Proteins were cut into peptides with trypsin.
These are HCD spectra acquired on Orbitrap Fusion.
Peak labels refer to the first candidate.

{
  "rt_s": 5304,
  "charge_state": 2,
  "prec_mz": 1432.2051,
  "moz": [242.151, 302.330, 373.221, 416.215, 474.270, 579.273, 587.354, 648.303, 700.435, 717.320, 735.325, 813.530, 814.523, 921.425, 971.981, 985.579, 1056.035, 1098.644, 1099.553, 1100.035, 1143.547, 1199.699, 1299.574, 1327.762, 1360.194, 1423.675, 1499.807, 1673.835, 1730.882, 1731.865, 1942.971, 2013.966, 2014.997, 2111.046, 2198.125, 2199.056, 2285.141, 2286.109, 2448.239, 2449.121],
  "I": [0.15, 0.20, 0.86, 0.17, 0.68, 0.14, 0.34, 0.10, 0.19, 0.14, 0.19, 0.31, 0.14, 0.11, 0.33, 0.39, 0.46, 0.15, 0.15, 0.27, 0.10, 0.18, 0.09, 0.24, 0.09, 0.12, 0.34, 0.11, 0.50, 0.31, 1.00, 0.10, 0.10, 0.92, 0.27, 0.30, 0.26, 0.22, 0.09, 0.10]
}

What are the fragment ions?
| m/z | ion |
|---|---|
| 373.221 | y3 |
| 474.270 | y4 |
| 587.354 | y5 |
| 700.435 | y6 |
| 813.530 | y7 |
| 985.579 | y9 |
| 1098.644 | y10 |
| 1199.699 | y11 |
| 1327.762 | y12 |
| 1499.807 | y14 |
| 1673.835 | y15 |
| 1730.882 | y16 |
| 1942.971 | y18 |
| 971.981 | y18 2+ |
| 2013.966 | y19 |
| 2111.046 | y20 |
| 1056.035 | y20 2+ |
| 1099.553 | y21 2+ |
| 2285.141 | y22 |
| 416.215 | b4 |
| 579.273 | b5 |
| 921.425 | b9 |
| 648.303 | b6-H2O |
| 735.325 | b7-H2O |
| 1423.675 | prec-NH3 2+ |
| 242.151 | internal-LQ |

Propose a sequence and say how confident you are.
SSLQYSSPAPDGC[+71.0371]GDQTLGDLLLTPTR
Assignment confidence: 90%

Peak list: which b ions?
b4, b5 and b9.